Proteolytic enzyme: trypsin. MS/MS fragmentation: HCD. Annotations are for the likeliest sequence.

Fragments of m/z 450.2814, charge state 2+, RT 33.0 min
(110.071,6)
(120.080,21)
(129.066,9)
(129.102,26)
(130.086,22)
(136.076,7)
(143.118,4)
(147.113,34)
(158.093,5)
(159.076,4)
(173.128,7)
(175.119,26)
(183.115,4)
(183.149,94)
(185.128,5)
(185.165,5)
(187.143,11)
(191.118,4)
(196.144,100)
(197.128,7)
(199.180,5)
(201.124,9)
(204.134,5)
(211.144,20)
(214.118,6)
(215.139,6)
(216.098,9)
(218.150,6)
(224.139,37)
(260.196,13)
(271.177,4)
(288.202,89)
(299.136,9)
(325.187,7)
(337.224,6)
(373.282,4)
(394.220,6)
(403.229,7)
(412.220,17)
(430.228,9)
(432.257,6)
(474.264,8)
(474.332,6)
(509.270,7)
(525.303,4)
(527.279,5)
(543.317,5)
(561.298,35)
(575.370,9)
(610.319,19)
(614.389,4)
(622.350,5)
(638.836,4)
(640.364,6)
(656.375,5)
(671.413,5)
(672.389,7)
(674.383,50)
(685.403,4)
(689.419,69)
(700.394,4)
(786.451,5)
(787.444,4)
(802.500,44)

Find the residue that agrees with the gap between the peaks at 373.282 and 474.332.
With a residue mass of 101.048, threonine (T) matches the gap of 101.050.

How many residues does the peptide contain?
Number of residues: 8.

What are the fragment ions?
147.113	y1 +K
260.196	y2 +L
373.282	y3 +L
474.332	y4 +T
575.370	y5 +T
689.419	y6 +N
802.500	y7 +I
211.144	b2 +PI
325.187	b3 +N
527.279	b5 +TT
640.364	b6 +L
129.102	y1-H2O
130.086	y1-NH3
671.413	y6-H2O
672.389	y6-NH3
509.270	b5-H2O
622.350	b6-H2O
183.149	a2
430.228	internal INTT

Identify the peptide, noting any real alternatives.
  PINTTLLK 99%

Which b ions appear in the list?
b2, b3, b5 and b6.

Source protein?
Protein NDRG3 (NDRG3, Q9UGV2, Homo sapiens), residues 279 to 286 (not unique: other genes encoding it, 1).

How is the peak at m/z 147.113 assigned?
For m/z 147.113, the assignment is y1: the last residue (K), charge 1+.

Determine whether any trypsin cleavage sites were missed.
Zero missed sites.